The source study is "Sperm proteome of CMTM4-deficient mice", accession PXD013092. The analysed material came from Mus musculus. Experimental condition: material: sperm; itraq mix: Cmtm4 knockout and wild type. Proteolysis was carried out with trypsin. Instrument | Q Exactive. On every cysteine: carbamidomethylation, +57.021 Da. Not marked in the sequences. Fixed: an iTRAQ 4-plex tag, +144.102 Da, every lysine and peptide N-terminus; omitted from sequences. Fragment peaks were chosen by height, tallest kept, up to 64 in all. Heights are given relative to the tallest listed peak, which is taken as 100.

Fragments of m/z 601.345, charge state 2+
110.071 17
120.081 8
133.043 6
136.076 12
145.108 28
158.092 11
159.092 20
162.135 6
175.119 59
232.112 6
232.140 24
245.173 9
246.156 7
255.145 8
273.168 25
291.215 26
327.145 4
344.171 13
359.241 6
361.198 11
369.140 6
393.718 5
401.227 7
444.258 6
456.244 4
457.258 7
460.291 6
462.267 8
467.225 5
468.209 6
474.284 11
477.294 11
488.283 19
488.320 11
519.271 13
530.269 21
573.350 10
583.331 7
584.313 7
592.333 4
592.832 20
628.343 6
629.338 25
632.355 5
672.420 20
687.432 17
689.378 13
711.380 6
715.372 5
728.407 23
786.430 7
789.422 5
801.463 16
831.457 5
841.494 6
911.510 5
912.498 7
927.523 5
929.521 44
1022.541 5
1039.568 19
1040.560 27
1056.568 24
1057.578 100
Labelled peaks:
y1 +R	175.12
y2 +W	361.20
y3 +L	474.28
y4 +V	573.35
y5 +V	672.42
y6 +E	801.46
y7 +Q	929.52
b1 +Q	273.17
b2 +Q	401.23
b3 +E	530.27
b4 +V	629.34
b5 +V	728.41
b6 +L	841.49
y1-NH3	158.09
y2-NH3	344.17
y3-NH3	457.26
y7-H2O	911.51
y7-NH3	912.50
b5-NH3	711.38
a1	245.17
precursor-NH3 2+	592.83
internal-QEVV	456.24
imm W	159.09
tag ion	145.11
Proposed sequence: QQEVVLWR 99%
Mods: only the fixed ones
Monoisotopic mass: 1200.6737 Da
Intensity explained: 46%
From protein: Vacuolar protein sorting-associated protein 26B (Vps26b, Q8C0E2)
Residues: 287-294